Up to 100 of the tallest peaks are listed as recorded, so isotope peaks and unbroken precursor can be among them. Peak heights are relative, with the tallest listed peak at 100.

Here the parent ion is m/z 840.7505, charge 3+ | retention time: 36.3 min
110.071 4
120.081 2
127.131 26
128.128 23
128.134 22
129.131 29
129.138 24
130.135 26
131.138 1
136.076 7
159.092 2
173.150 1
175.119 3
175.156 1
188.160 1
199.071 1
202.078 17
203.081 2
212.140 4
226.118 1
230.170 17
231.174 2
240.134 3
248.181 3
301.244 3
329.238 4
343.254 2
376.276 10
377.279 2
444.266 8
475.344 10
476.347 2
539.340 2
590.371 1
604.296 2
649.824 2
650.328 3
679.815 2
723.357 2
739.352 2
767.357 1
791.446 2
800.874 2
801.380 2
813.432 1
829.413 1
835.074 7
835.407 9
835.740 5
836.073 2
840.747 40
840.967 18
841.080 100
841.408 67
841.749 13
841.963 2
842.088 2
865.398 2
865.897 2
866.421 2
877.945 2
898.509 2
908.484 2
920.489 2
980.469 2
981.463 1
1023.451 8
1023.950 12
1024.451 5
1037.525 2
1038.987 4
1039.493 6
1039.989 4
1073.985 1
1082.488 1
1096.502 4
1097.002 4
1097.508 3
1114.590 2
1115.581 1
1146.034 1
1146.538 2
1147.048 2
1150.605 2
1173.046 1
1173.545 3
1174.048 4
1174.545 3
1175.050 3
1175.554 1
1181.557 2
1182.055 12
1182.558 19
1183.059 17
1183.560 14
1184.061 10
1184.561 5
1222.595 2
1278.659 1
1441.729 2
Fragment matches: -
Peptide call: no peptide assigned
Neutral mass: 2519.230 Da

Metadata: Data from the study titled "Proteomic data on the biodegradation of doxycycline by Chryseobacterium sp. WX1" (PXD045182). Source species: Chryseobacterium sp. P567. Conditions of this sample: strain: WX1; material: cells; time: 24 h; medium: doxycycline degradation medium. The peptides come from proteins digested with trypsin. MS instrument: Orbitrap Exploris 480 | fragmentation: HCD.